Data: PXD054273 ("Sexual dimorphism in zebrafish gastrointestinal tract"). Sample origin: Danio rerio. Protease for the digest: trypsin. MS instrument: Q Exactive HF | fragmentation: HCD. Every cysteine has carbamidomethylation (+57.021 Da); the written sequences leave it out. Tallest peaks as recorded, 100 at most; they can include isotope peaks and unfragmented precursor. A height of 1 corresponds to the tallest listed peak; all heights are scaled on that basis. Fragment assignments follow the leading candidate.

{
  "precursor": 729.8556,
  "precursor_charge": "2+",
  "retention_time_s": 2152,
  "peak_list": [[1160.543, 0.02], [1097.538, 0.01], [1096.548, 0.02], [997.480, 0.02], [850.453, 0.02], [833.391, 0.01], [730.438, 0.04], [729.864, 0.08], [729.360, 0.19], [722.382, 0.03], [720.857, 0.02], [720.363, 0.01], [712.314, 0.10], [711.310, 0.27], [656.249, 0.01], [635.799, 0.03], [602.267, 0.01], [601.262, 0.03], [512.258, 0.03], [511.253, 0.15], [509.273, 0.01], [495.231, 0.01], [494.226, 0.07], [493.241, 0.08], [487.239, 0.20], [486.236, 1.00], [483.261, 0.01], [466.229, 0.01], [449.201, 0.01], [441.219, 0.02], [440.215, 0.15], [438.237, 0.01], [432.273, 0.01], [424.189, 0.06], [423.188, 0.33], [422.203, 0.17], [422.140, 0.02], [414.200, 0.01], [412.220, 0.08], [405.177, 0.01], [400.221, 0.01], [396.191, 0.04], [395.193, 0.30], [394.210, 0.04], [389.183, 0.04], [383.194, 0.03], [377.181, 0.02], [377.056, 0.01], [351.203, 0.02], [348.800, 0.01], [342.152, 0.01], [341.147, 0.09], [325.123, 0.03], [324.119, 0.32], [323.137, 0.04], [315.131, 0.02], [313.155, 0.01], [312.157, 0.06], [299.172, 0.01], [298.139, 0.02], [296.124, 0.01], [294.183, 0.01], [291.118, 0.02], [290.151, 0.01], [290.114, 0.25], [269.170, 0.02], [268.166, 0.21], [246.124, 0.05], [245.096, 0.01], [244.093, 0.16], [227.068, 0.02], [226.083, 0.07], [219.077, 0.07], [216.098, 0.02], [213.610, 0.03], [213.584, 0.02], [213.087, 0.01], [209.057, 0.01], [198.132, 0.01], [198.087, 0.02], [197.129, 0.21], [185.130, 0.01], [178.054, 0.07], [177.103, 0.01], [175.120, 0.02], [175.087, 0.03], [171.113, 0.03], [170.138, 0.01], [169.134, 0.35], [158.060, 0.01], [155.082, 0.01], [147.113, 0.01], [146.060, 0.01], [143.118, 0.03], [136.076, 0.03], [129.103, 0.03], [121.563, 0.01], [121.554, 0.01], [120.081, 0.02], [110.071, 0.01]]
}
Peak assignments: 147.113 is y1, 294.183 is y2, 351.203 is y3, 438.237 is y4, 509.273 is y5, 722.382 is y8, 850.453 is y9, 997.480 is y10, 1160.543 is y11, 171.113 is b2, 299.172 is b3, 129.103 is y1-H2O, 1096.548 is y11-CH4SO, 635.799 is y12-H2O^2, 143.118 is a2, 720.857 is precursor-H2O^2, 120.081 is Imm-F, 136.076 is Imm-Y
Likeliest peptide: GLQYM(ox)QGGVASGFK
Confidence in the match: 90%
Other contenders: -
PTMs: oxidation on M5
Monoisotopic mass: 1457.6973 Da
Mass error: -0.4 ppm
Intensity explained: 5%
Bonds covered: 10 of 13
Source protein: Gelsolin (gsna, A0A8M9P366)
Residues: 112-125
Observed mass: 1457.697 Da
Residues whose order the peaks leave open: G1-L2, G7-V9